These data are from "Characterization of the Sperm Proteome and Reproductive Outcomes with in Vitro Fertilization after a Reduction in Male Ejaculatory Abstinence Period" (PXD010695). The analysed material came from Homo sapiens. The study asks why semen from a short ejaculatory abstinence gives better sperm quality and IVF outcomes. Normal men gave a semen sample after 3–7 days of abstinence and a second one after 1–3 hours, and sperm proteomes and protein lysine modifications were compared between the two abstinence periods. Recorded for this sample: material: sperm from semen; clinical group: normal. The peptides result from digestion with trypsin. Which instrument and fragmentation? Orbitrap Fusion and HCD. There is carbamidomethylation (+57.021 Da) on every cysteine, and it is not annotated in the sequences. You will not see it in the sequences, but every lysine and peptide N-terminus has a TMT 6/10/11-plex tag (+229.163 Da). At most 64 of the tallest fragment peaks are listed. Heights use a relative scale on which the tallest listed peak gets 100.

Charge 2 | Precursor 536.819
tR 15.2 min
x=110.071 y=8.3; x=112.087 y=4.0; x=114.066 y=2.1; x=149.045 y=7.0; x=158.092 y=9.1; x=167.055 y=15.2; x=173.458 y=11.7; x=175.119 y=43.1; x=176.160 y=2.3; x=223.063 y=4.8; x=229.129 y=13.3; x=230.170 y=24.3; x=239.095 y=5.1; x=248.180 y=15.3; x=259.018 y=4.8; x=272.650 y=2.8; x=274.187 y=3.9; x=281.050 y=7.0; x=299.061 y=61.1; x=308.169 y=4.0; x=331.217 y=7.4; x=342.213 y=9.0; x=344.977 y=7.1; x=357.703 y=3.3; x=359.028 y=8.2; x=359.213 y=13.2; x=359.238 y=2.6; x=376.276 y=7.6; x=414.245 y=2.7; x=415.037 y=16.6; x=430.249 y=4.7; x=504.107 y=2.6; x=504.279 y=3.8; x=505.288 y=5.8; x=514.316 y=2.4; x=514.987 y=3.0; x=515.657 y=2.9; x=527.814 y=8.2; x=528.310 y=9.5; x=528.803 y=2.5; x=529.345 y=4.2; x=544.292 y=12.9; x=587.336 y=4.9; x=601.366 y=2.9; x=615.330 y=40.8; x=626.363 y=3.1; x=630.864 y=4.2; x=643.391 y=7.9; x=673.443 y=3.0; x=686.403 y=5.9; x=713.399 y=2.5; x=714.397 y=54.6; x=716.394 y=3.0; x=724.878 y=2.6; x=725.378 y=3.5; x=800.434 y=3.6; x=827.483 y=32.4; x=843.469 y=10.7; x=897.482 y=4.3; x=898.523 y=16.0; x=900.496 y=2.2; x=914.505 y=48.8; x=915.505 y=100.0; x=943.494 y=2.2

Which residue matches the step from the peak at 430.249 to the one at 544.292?
The two peaks differ by 114.043; this matches asparagine (N), residue mass 114.043.

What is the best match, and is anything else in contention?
{"EANAVLAR": "99%"}

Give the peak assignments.
112.087 is imm R-NH3, 158.092 is y1-NH3, 175.119 is y1, 229.129 is y2-NH3, 230.170 is tag ion, 331.217 is a1, 342.213 is y3-NH3, 359.213 is b1, 359.238 is y3, 430.249 is b2, 527.814 is precursor-H2O 2+, 528.310 is precursor-NH3 2+, 529.345 is y5, 544.292 is b3, 587.336 is a4, 615.330 is b4, 626.363 is y6-NH3, 643.391 is y6, 686.403 is a5, 714.397 is b5, 827.483 is b6, 898.523 is b7

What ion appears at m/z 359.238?
The ion at m/z 359.238 is y3, corresponding to the last 3 residues (LAR), charge 1+.

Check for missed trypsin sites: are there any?
None were missed.

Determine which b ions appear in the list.
b1, b2, b3, b4, b5, b6 and b7.

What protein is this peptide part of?
RalBP1-associated Eps domain-containing protein 2 (REPS2, Q8NFH8), residues 621 to 628.